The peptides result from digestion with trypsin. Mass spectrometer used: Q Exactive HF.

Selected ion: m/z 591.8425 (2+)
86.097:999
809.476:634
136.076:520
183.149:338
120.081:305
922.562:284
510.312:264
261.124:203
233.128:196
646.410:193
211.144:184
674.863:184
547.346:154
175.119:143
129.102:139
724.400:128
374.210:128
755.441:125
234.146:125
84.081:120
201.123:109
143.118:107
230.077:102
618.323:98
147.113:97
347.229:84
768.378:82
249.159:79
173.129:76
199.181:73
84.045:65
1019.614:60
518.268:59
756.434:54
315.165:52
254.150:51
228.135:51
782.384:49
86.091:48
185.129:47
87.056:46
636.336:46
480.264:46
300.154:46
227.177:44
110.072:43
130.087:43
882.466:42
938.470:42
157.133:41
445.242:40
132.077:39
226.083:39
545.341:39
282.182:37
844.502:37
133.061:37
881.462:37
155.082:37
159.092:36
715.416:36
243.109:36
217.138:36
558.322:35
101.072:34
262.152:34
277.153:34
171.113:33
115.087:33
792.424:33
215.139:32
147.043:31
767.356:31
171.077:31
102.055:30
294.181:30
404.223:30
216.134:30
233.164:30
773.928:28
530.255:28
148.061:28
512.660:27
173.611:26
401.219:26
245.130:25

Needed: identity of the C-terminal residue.
Lysine (K).

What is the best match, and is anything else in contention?
YPIYVSLLSK, probability 99%

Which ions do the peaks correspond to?
y_1+	147.113
y_2+	234.146
y_3+	347.229
y_5+	547.346
y_6+	646.410
y_7+	809.476
y_8+	922.562
y_9+	1019.614
y_9++	510.312
b_2+	261.124
b_3+	374.210
b_5+	636.336
y_1-H2O+	129.102
y_1-NH3+	130.087
y_2-H2O+	216.134
b_5-H2O+	618.323
a_2+	233.128
internal SL-CO	173.129
internal PI-CO	183.149
internal LL-CO	199.181
internal SL	201.123
internal PI	211.144
internal LL	227.177
internal IY-CO	249.159
internal IY	277.153
Imm-K-NH3	84.081
Imm-L/I	86.097
Imm-Y	136.076

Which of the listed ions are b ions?
b2, b3 and b5.

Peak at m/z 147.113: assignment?
m/z 147.113 represents y_1+, namely the last residue (K), charge 1+.

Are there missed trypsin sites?
None.

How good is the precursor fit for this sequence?
Theory gives m/z 591.8421; the error is then +0.7 ppm.